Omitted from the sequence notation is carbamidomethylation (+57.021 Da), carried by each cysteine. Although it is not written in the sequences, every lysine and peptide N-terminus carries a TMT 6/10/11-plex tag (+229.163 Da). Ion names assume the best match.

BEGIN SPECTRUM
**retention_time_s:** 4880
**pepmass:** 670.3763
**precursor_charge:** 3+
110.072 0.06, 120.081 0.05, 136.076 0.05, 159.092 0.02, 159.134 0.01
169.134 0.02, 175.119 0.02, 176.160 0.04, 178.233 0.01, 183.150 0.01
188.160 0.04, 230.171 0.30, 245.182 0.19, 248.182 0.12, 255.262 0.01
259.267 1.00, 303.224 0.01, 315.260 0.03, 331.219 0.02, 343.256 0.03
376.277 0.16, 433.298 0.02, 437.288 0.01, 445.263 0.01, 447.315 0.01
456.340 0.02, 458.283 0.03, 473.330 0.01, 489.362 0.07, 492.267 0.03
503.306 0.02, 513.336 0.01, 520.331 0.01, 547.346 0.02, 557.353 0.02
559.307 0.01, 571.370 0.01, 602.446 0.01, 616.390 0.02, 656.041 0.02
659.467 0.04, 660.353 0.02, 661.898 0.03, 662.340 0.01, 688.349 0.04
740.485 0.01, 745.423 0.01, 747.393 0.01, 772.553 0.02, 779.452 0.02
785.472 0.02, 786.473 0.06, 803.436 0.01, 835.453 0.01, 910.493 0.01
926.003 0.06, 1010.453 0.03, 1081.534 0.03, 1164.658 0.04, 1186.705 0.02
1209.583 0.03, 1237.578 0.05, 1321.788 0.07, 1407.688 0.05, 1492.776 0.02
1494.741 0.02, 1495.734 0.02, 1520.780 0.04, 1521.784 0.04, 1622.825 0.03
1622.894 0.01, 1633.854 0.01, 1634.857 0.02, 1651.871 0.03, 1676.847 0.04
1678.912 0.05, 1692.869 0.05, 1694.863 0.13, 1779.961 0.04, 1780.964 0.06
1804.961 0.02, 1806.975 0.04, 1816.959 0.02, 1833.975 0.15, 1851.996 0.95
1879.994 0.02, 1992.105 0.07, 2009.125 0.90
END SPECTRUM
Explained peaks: no assignments
Candidates: no reliable match
Measured neutral mass: 2008.107 Da

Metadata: The biological material was derived from Bacillus subtilis PY79. Recorded for this sample: strain: PY79; material: mature spores; extract: high pH reversed-phase peptide fraction; fraction: 6. The digesting enzyme was trypsin. Instrument for these spectra: Orbitrap Fusion.